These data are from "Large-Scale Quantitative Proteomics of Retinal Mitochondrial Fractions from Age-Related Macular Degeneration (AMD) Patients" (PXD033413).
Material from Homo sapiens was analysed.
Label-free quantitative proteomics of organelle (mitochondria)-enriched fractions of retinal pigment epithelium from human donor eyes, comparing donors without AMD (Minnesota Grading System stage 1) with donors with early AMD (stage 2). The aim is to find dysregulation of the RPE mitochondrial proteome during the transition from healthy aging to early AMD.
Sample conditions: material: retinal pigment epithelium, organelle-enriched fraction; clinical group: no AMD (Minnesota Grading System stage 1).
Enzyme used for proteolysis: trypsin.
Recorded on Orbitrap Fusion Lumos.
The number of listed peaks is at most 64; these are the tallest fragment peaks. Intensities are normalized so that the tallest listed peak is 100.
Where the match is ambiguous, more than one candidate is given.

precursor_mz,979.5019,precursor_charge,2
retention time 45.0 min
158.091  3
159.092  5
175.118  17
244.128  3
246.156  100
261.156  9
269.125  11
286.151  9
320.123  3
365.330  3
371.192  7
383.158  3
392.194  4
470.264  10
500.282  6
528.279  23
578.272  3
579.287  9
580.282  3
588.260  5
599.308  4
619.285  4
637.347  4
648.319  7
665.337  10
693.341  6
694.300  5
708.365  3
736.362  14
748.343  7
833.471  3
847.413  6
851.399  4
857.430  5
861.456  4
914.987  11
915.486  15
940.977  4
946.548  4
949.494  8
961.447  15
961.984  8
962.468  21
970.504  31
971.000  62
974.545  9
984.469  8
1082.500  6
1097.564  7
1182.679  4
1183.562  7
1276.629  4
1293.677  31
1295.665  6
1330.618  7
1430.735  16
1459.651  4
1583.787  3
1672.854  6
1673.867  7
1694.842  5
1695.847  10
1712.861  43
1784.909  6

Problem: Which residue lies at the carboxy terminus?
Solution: Arginine [R].

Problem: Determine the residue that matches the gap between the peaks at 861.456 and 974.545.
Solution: Observed 113.089, residue mass 113.084, matched to leucine or isoleucine (L/I).

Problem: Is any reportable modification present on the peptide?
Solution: None to report.

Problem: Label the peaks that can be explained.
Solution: 246.156 (y2), 971.000 (precursor-NH3(2+)), 1712.861 (b14), 970.504 (precursor-H2O(2+)), 1293.677 (y11), 528.279 (b4), 175.118 (y1), 1430.735 (y12), 915.486 (y15(2+) 13C), 269.125 (b2-NH3), 914.987 (y15(2+)), 665.337 (b5), 1695.847 (b14-NH3), 286.151 (b2), 974.545 (b8), 984.469 (y8), 1097.564 (y9), 748.343 (y6), 648.319 (b5-NH3), 1673.867 (y14 13C), 847.413 (y7), 500.282 (a4), 1672.854 (y14), 159.092 (imm(W)), 1694.842 (b14-H2O), 861.456 (b7), 1276.629 (y11-NH3), 946.548 (a8), 637.347 (a5), 833.471 (a7), 158.091 (y1-NH3)

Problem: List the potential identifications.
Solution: ERLEHPVLHVSWNDAR - 99%
Further peaks fit a co-eluting peptide: SENGLEFTSSGSANTETTK, charge 2, m/z 980.44; its peaks: 693.341 (y6), 1082.500 (y11), 1330.618 (y13), 1459.651 (y14)